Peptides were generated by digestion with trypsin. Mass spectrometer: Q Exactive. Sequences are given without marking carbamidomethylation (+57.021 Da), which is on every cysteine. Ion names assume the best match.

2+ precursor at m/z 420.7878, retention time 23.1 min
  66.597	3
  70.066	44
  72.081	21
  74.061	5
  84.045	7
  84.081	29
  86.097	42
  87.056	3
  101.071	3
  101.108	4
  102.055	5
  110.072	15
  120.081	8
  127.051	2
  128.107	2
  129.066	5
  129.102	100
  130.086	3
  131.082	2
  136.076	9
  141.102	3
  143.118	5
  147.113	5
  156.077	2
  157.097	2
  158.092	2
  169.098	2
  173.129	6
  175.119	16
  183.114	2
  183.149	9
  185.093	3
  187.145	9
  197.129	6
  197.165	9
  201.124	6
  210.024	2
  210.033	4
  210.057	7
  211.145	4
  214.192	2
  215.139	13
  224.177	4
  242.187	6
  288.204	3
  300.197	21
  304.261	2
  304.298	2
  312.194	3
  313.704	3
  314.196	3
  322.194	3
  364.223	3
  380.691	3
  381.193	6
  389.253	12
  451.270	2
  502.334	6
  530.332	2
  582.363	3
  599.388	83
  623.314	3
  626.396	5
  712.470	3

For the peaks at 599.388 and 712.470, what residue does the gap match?
Observed difference: 113.082. Matching residue: leucine or isoleucine (L/I). Residue mass: 113.084.

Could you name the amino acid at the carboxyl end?
It is arginine (R).

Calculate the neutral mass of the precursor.
Evaluating 2 × (m/z − 1.00728) gives 839.561 Da.

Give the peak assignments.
{"175.119": "y1", "288.204": "y2", "389.253": "y3", "502.334": "y4", "599.388": "y5", "300.197": "y5++", "712.470": "y6", "242.187": "b2", "158.092": "y1-NH3", "582.363": "y5-NH3", "224.177": "b2-H2O", "101.108": "a1", "214.192": "a2", "183.149": "int. IP-CO", "187.145": "int. IT-CO", "197.129": "int. IT-H2O", "211.145": "int. IP", "215.139": "int. IT", "312.194": "int. PIT", "70.066": "immonium P", "74.061": "immonium T", "84.081": "immonium K-NH3", "86.097": "immonium L/I"}

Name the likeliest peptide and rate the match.
KIPITLR
Est. probability: 0.99

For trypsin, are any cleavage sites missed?
Missed cleavages: 1; C-terminal to K1.

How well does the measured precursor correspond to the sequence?
From the calculated m/z, 420.7869, an error of +2.1 ppm follows.

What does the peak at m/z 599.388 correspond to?
Ion: y5. m/z: 599.388. Corresponds to the last 5 residues (PITLR), charge 1+.

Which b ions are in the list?
b2.